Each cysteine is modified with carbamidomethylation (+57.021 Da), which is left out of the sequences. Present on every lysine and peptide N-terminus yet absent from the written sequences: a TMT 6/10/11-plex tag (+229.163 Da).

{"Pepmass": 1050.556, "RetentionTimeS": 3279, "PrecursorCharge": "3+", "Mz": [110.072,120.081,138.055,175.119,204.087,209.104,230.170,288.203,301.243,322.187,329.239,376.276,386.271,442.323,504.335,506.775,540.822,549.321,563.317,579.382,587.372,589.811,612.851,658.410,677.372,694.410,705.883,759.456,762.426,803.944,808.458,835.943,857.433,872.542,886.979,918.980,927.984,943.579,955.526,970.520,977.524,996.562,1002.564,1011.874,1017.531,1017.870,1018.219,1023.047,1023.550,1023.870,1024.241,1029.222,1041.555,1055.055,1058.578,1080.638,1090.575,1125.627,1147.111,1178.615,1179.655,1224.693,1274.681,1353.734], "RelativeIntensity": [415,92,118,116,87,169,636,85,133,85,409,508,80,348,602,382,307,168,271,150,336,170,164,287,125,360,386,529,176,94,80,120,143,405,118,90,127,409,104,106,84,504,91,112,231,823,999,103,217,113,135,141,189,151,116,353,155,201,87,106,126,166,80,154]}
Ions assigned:
imm(H) 110.072
imm(F) 120.081
internal HA 209.104
cleaved tag 230.170
a1+ 301.243
internal HAI 322.187
b1+ 329.239
y1+ 376.276
b2+ 442.323
y2+ 504.335
b7++ 506.775
y8-H3PO4++ 540.822
b8++ 563.317
b3+ 579.382
y3-H3PO4+ 587.372
y8++ 589.811
b9++ 612.851
y4-H3PO4+ 658.410
b10++ 677.372
b4+ 694.410
b11++ 705.883
y5-H3PO4+ 759.456
b12++ 762.426
b5+ 808.458
b13++ 835.943
y5+ 857.433
y6-H3PO4+ 872.542
b15-H2O++ 927.984
y7-H3PO4+ 943.579
b6+ 955.526
y6+ 970.520
b16-H2O++ 977.524
y7-H2O+ 1023.550
parent-CH4SO+++ 1029.222
y7+ 1041.555
b17++ 1055.055
y8-H3PO4+ 1080.638
b18++ 1090.575
b8+ 1125.627
b19++ 1147.111
y8+ 1178.615
b9+ 1224.693
b22-H3PO4++ 1274.681
b10+ 1353.734
Rank 1: VIHDNFGIVEGLM(ox)TTVHAITAT(ph)QK
P(correct): 99%
Mods: oxidation on M13 and phosphorylation on T22; Calculated monoisotopic mass: 3148.6398 Da; Cleavages seen: 19 of 23; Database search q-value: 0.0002; Residues the ladder does not order: T14-V16, T20-T22

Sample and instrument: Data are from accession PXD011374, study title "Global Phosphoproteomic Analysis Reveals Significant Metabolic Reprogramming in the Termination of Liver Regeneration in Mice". Sample: Mus musculus. The sample: material: liver; extract: phosphopeptides (IMAC enrichment). Enzyme used for proteolysis: trypsin. Mass spectrometer: Q Exactive Plus. Fragmentation method: HCD.